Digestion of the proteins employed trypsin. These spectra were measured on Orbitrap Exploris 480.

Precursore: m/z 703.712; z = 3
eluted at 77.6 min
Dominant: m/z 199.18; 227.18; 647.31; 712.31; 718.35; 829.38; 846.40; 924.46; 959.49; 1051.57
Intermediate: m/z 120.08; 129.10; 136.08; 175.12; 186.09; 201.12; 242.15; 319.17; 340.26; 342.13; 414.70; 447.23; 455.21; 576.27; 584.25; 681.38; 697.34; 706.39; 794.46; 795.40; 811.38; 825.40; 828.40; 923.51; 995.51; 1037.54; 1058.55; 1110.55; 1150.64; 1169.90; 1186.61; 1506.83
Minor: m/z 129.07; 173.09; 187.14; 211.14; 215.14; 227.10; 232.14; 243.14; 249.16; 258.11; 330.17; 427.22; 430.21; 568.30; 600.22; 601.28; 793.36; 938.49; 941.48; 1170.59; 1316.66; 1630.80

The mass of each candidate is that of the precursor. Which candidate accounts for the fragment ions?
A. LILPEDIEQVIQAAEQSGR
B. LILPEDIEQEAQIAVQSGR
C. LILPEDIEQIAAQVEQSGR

Candidate A. Counting the matched b and y ions gives 18 for A, 12 for B and 13 for C.

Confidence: 0.99
Ions assigned: 175.12 -> y1, 199.18 -> a2, 211.14 -> internal-LP, 215.14 -> internal-IE-28, 227.10 -> internal-PE, 227.18 -> b2, 232.14 -> y2, 242.15 -> internal-IQ, 243.14 -> internal-IE, 258.11 -> internal-EQ, 319.17 -> y3, 340.26 -> b3, 342.13 -> internal-PED, 414.70 -> y8-18^2+, 430.21 -> y4-17, 447.23 -> y4, 455.21 -> internal-LPED, 576.27 -> y5, 584.25 -> internal-PEDIE, 647.31 -> y6, 681.38 -> b6, 712.31 -> internal-PEDIEQ, 718.35 -> y7, 794.46 -> b7, 828.40 -> y8-18, 829.38 -> y8-17, 846.40 -> y8, 923.51 -> b8, 941.48 -> y9-18, 959.49 -> y9, 1051.57 -> b9, 1058.55 -> y10, 1150.64 -> b10, 1186.61 -> y11